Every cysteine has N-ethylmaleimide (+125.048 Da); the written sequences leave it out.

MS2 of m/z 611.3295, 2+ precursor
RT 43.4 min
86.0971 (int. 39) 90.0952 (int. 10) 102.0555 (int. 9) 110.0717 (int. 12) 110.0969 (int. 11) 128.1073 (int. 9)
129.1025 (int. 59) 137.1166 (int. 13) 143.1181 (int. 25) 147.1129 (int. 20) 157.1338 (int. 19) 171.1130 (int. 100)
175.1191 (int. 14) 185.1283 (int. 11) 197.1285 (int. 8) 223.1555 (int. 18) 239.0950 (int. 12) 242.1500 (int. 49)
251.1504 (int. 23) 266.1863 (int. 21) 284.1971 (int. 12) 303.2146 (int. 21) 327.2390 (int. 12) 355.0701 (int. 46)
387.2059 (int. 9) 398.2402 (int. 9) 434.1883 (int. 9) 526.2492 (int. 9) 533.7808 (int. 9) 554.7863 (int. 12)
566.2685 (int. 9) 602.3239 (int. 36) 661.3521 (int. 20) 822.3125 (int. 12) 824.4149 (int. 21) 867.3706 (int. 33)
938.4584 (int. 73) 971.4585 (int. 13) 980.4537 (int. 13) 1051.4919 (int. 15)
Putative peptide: (ac)-LKNYGSIQEK
How sure: 85%
Molecular formula: C54H88N14O18; Theoretical neutral mass: 1220.6401 Da; Intensity explained: 39%; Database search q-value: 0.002; Observed mass: 1220.644 Da; Stretches of unproven order: G5-E9
Fragment ions:
ion	m/z
y8	938.46
y1-H2O	129.10
Imm-L/I	86.10
precursor-H2O^2+	602.32
b2-H2O	266.19
y7	824.41
y6	661.35
y1	147.11
b2	284.20
Imm-E	102.06
a1	128.11
y9^2+	533.78
b3	398.24

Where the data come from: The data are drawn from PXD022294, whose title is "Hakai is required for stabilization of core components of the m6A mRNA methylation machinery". Organism: Drosophila melanogaster. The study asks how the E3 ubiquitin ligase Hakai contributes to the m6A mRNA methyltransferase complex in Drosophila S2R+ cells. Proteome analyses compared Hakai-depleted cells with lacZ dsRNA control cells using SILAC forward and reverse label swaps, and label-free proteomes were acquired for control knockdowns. Sample conditions: strain: S2R+; material: cells; silac mix: Hakai knockdown (heavy) vs lacZ control knockdown (light), forward. Enzymatic digestion was performed using trypsin. The peptide ions were fragmented by HCD; the mass spectrometer was Q Exactive Plus.